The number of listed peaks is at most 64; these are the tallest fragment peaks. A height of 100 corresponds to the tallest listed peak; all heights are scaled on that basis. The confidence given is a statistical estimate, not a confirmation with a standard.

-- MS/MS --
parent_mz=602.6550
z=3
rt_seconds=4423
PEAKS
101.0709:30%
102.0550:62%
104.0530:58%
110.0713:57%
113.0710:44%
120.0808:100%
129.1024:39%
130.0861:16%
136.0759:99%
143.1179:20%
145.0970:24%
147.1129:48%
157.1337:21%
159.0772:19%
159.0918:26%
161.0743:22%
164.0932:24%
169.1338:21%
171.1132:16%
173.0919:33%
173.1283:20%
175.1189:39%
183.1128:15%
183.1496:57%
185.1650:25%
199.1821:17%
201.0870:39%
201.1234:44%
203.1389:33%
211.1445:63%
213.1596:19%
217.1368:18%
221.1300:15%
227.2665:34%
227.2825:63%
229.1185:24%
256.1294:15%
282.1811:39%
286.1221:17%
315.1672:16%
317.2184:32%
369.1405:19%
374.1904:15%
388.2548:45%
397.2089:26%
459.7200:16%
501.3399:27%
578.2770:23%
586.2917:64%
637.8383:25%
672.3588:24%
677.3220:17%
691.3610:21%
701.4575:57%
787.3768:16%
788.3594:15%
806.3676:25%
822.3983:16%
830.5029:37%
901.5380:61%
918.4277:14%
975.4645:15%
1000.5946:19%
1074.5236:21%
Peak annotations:
- imm(Q), 101.0709
- imm(E), 102.0550
- imm(F), 120.0808
- y1-H2O, 129.1024
- y1-NH3, 130.0861
- a2, 145.0970
- y1, 147.1129
- b2, 173.0919
- b3-H2O, 256.1294
- y3, 317.2184
- y4, 388.2548
- y5, 501.3399
- b6, 677.3220
- y7, 701.4575
- b7-H2O, 788.3594
- b7, 806.3676
- y8, 830.5029
- y9, 901.5380
- y10, 1000.5946
ID: TATFQQEVAESILAGIK
Confidence in the match: 90%
PTMs: none | Chemical formula: C80H132N20O27 | Calculated monoisotopic mass: 1804.9571 Da | Matched intensity: 34% | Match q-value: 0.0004 | Neutral mass: 1804.943 Da | Order taken from the database: T1-A2, T3-Q6, S11-I12, G15-I16

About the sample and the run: Digest: trypsin. Tandem mass spectra were obtained by HCD.